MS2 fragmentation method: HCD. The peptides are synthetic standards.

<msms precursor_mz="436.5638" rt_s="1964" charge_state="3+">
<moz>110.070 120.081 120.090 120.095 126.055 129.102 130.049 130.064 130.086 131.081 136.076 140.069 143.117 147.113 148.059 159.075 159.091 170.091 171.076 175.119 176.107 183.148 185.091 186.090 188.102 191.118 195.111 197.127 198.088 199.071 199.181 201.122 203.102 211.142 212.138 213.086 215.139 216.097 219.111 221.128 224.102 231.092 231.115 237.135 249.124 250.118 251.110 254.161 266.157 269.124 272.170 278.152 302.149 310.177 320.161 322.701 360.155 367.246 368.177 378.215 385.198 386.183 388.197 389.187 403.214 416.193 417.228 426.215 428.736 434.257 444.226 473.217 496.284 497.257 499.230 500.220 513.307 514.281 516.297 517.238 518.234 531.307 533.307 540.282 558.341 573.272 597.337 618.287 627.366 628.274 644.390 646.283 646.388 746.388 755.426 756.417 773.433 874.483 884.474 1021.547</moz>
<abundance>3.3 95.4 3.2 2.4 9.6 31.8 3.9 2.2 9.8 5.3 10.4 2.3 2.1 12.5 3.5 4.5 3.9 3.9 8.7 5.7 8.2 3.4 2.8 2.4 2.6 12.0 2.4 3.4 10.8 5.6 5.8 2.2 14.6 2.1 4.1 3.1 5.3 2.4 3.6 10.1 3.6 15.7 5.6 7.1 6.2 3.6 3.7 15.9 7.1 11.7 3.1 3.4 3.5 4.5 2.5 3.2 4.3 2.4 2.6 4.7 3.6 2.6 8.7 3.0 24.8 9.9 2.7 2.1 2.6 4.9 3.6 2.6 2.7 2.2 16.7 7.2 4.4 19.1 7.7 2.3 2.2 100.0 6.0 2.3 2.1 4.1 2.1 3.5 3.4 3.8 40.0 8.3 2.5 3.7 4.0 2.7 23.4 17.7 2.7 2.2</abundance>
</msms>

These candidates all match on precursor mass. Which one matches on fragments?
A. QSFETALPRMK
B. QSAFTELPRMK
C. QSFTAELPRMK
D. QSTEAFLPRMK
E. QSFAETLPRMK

B, i.e. QSAFTELPRMK.

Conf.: 99%
Fragment annotation:
imm F 120.081
y1-H2O 129.102
y1-NH3 130.086
internal SA-CO 131.081
y1 147.113
internal SA 159.075
internal LP-CO 183.148
a2 188.102
internal AF-CO 191.118
b2-H2O 198.088
b2-NH3 199.071
internal LP 211.142
b2 216.097
internal AF 219.111
internal FT-CO 221.128
internal FT-H2O 231.115
internal FT 249.124
internal PR 254.161
y4++ 266.157
b3-H2O 269.124
y2 278.152
internal AFT-H2O 302.149
internal AFT 320.161
y5++ 322.701
internal LPR 367.246
y6-H2O++ 378.215
internal PRM 385.198
b4-H2O 416.193
y3-NH3 417.228
y7-H2O++ 428.736
y3 434.257
internal ELPR 496.284
y4-NH3 514.281
b5-H2O 517.238
y4 531.307
y5-NH3 627.366
y5 644.390
b6-H2O 646.283
y6-H2O 755.426
y6 773.433
y7 874.483
y8 1021.547